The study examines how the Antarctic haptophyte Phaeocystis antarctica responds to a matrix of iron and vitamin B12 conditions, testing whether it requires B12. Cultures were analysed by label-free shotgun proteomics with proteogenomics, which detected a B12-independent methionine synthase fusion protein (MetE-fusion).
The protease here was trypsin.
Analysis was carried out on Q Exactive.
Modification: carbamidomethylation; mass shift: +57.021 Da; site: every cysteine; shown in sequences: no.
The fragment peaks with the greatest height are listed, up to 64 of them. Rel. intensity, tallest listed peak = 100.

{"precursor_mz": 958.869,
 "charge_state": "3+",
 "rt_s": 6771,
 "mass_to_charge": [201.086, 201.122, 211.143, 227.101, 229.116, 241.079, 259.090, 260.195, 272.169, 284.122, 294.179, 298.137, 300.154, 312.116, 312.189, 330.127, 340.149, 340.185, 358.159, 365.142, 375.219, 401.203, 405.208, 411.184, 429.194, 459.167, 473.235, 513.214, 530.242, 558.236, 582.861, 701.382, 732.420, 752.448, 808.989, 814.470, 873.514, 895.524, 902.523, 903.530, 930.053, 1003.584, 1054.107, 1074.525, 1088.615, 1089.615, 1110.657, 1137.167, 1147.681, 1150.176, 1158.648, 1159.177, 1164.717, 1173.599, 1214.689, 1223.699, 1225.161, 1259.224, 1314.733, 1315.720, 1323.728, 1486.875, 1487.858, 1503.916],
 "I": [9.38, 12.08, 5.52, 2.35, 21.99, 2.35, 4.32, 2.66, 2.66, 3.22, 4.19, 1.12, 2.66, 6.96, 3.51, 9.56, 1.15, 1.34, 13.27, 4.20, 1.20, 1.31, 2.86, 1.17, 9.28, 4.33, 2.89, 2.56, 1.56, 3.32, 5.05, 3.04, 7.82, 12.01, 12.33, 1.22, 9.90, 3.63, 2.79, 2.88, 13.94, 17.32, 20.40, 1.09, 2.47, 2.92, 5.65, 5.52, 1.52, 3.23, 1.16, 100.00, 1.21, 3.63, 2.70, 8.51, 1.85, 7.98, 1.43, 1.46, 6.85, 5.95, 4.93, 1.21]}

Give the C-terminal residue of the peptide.
Arginine, R.

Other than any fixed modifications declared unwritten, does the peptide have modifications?
No modifications to list.

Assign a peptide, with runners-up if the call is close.
VEEAEPLTFLELPLELRPAIQLTPR
How sure: 99%

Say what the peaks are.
[(272.169, "y2"), (895.524, "y8"), (1164.717, "y10"), (582.861, "y10++"), (752.448, "y13++"), (808.989, "y14++"), (873.514, "y15++"), (930.053, "y16++"), (1003.584, "y17++"), (1054.107, "y18++"), (1110.657, "y19++"), (1159.177, "y20++"), (1223.699, "y21++"), (1259.224, "y22++"), (1323.728, "y23++"), (229.116, "b2"), (358.159, "b3"), (429.194, "b4"), (558.236, "b5"), (1147.681, "y10-NH3"), (1486.875, "y13-NH3"), (1150.176, "y20-H2O++"), (1214.689, "y21-H2O++"), (1314.733, "y23-H2O++"), (340.149, "b3-H2O"), (411.184, "b4-H2O"), (201.122, "a2"), (530.242, "a5"), (201.086, "int. EA"), (211.143, "int. PL"), (227.101, "int. EP"), (241.079, "int. EE-H2O"), (259.090, "int. EE"), (294.179, "int. PLT-H2O"), (298.137, "int. AEP"), (312.116, "int. EEA-H2O"), (312.189, "int. PLT"), (330.127, "int. EEA"), (340.185, "int. EPL"), (459.167, "int. EEAE"), (701.382, "int. PLTFLE")]
Likely co-fragmented peptide: NSYWEM[Oxidation]WGLPLFDIK, 2+, precursor 957.96. Ions: y2 260.195, b3 365.142, y3 375.219, y6 732.420, y8 902.523